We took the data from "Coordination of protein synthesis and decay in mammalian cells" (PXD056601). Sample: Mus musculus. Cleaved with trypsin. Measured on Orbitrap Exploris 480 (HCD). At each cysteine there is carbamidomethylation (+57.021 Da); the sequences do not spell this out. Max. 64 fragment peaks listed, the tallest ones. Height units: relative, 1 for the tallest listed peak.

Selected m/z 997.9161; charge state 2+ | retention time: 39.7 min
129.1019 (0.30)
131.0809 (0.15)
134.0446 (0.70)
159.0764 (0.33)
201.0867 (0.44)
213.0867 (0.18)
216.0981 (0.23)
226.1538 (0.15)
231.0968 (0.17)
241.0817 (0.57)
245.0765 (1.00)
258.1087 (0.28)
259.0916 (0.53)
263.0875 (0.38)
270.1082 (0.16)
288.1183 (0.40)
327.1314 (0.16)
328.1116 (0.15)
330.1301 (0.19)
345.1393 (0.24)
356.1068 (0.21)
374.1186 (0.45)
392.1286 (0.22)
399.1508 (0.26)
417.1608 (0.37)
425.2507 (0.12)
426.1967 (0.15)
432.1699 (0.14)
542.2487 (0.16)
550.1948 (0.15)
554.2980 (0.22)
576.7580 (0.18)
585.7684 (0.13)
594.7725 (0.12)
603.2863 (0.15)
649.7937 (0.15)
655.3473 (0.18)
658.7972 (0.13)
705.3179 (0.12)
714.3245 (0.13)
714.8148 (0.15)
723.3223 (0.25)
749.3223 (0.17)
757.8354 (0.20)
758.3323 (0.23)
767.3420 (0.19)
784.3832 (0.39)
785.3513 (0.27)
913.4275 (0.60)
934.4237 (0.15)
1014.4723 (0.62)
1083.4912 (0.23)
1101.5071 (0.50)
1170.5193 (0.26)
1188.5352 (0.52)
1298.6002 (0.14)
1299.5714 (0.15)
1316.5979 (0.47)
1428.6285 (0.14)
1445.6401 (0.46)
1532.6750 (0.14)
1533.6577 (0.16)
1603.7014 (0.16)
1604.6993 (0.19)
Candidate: KPAQETEETSSQESAEED
Chance of being right: 99%
Mods: none
Chemical formula: C78H123N21O40
Calculated mass: 1993.8236 Da
Mass error: -3.0 ppm
Bonds covered: 15 of 17
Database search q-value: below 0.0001
Taxon: Mus musculus
Neutral mass: 1993.818 Da
Residues whose order the peaks leave open: K1-P2, A3-Q4
Assigned peaks:
- internal-SA-CO, 131.0809
- y(1), 134.0446
- internal-SA, 159.0764
- internal-AE, 201.0867
- internal-ET-H2O, 213.0867
- internal-SQ, 216.0981
- b(2), 226.1538
- internal-ET, 231.0968
- internal-EE-H2O, 241.0817
- y(2)-H2O, 245.0765
- internal-QE, 258.1087
- internal-EE, 259.0916
- y(2), 263.0875
- internal-ESA-H2O, 270.1082
- internal-ESA, 288.1183
- internal-SQE-H2O, 327.1314
- internal-AEE, 330.1301
- internal-SQE, 345.1393
- y(3)-H2O, 374.1186
- y(3), 392.1286
- internal-ESAE, 417.1608
- b(4), 425.2507
- internal-PAQE, 426.1967
- internal-SSQE, 432.1699
- b(10)-H2O++, 542.2487
- y(5), 550.1948
- b(5), 554.2980
- b(11)-H2O++, 585.7684
- b(11)++, 594.7725
- b(12)-H2O++, 649.7937
- b(6), 655.3473
- b(12)++, 658.7972
- b(13)-H2O++, 714.3245
- b(13)-NH3++, 714.8148
- b(13)++, 723.3223
- b(14)-H2O++, 757.8354
- b(14)-NH3++, 758.3323
- b(7), 784.3832
- b(8), 913.4275
- b(9), 1014.4723
- b(10)-H2O, 1083.4912
- b(10), 1101.5071
- b(11)-H2O, 1170.5193
- b(11), 1188.5352
- b(12)-NH3, 1299.5714
- b(12), 1316.5979
- b(13), 1445.6401
- b(14), 1532.6750
- b(15), 1603.7014
- b(15) 13C, 1604.6993